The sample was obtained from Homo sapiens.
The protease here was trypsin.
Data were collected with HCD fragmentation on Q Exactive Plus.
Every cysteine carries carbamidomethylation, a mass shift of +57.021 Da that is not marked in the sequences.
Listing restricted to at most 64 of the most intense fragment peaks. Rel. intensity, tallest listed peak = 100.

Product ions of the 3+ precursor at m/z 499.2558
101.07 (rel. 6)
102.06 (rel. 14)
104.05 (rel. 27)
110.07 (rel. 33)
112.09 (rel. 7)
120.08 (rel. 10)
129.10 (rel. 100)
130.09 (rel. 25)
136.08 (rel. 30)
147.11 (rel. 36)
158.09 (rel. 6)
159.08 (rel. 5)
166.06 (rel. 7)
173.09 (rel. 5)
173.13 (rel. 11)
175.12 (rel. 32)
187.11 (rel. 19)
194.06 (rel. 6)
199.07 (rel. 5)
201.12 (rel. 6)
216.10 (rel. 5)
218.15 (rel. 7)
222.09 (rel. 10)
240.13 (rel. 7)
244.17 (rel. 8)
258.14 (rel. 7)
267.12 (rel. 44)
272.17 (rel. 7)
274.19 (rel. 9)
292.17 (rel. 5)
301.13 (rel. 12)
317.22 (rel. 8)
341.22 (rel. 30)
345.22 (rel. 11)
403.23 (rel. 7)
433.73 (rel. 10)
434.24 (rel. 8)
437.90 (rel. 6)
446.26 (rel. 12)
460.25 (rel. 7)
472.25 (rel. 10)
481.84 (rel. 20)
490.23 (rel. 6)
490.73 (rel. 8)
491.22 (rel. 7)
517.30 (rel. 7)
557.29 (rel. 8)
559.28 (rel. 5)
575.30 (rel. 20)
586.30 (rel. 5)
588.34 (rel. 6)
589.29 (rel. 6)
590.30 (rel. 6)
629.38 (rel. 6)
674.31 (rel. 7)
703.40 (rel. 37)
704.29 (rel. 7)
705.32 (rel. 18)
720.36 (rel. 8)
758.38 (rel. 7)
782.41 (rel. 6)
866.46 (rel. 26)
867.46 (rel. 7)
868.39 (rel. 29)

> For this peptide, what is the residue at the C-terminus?
K, lysine.

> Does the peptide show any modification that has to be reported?
Yes. What should be reported: oxidation on M6.

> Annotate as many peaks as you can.
y1 at 147.11, y3 at 317.22, y4 at 446.26, y5 at 575.30, y6 at 703.40, y7 at 866.46, y7++ at 433.73, y1-H2O at 129.10, y1-NH3 at 130.09, y5-H2O at 557.29, a2 at 159.08, internal-AAP at 240.13, immonium E at 102.06, immonium M at 104.05, immonium Y at 136.08

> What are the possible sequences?
DAAPKM[Oxidation]YKEEGLK (near certain)

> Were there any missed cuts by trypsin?
Missed sites: 2, after K5 and K8.

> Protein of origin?
Solute carrier family 25 member 3 (SLC25A3, Q00325), residues 202 to 214.